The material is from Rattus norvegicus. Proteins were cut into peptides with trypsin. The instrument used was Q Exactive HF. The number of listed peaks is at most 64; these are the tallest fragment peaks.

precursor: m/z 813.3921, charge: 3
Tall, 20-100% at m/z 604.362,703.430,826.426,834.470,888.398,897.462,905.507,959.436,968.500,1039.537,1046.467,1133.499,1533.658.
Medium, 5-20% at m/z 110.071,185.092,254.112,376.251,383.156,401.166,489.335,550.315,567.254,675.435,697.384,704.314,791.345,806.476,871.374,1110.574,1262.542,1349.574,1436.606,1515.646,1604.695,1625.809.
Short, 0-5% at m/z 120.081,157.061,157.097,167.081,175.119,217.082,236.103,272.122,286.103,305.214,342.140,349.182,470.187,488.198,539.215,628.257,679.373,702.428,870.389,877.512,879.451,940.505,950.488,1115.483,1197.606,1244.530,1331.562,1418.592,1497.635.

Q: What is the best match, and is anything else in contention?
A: (tmtpro)-AIDVMAPSSESSAPSHSMSSR
Confidence in the match: confident

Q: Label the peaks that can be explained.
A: y8 888.398, b4 703.430, b6 905.507, b5 834.470, b3 604.362, y15 1533.658, y11 1133.499, y9 959.436, y10 1046.467, y14 1436.606, y13 1349.574, y5 567.254, y12 1262.542, y6 704.314, y15-H2O 1515.646, y7 791.345, b1 376.251, y16 1604.695, PSS-H2O internal 254.112, b2 489.335, PSSE internal 401.166, PS internal 185.092, Imm-H 110.071, y8-NH3 871.374, a4 675.435, a5 806.476, PS-CO internal 157.097, y14-H2O 1418.592, y13-H2O 1331.562, PSS internal 272.122, a6 877.512, y12-H2O 1244.530, y11-H2O 1115.483, y1 175.119, y8-H2O 870.389, PSSES internal 488.198, PS-H2O internal 167.081, SE internal 217.082, cleaved tag 305.214, y3 349.182